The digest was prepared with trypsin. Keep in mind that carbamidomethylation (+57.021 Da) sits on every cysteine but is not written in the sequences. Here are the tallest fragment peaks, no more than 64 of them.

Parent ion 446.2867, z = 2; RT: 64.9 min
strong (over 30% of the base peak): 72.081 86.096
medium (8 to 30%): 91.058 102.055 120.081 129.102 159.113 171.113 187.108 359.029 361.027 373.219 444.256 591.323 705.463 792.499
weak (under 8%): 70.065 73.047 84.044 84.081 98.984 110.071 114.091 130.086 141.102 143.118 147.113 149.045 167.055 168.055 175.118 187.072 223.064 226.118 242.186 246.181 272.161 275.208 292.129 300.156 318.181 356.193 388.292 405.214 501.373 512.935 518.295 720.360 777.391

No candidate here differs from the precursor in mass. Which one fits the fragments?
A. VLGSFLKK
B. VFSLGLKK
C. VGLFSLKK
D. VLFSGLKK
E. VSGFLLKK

Selected: E, VSGFLLKK.

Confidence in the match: 99%
Fragment ions:
72.081	Imm-V
84.081	Imm-K-NH3
86.096	Imm-L/I
120.081	Imm-F
129.102	y1-H2O
130.086	y1-NH3
147.113	y1
159.113	a2
187.108	b2
226.118	b3-H2O
242.186	internal LK
275.208	y2
292.129	internal SGF
318.181	internal GFL
388.292	y3
405.214	internal SGFL
501.373	y4
705.463	y6
792.499	y7